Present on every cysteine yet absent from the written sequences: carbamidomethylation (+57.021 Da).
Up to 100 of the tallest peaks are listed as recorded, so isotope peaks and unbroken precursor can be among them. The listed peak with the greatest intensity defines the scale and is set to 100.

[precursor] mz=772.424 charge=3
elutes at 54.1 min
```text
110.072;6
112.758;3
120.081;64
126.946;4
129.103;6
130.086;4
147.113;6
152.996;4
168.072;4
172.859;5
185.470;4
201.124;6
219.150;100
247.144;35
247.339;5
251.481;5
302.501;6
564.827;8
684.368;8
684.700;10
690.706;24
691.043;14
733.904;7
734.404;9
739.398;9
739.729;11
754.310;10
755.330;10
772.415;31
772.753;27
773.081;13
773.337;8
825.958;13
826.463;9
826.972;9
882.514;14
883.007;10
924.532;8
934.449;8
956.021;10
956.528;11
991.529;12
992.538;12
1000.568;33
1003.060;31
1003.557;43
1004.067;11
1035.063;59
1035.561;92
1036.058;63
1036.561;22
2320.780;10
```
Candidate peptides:
- VFSAM(+15.99)LAIHSNKPALWIMAAK (prob. 0.90)
Modified residues: oxidation on M5
Share of listed intensity explained: 82%
Bond coverage: 10 of 20
Neutral mass: 2314.250 Da
Ions assigned:
- imm H, 110.07
- imm F, 120.08
- y1-H2O, 129.10
- y1-NH3, 130.09
- y1, 147.11
- y2-NH3, 201.12
- a2, 219.15
- b2, 247.14
- y10^2, 564.83
- y13^2, 733.90
- y13^2 isotope, 734.40
- y20^3, 739.40
- y20^3 isotope, 739.73
- precursor^3, 772.42
- precursor^3 isotope, 772.75
- precursor^3 2nd isotope, 773.08
- y15^2, 825.96
- y15^2 isotope, 826.46
- y15^2 2nd isotope, 826.97
- y16^2, 882.51
- y17^2, 956.02
- y17^2 isotope, 956.53
- y18^2, 991.53
- y9, 1000.57
- y19-CH4SO^2, 1003.06
- y19-CH4SO^2 isotope, 1003.56
- y19-CH4SO^2 2nd isotope, 1004.07
- y19^2, 1035.06
- y19^2 isotope, 1035.56
- y19^2 2nd isotope, 1036.06
- y19^2 3rd isotope, 1036.56

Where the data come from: The biological material was derived from Homo sapiens. Proteolytic enzyme: trypsin. Fragmentation = HCD.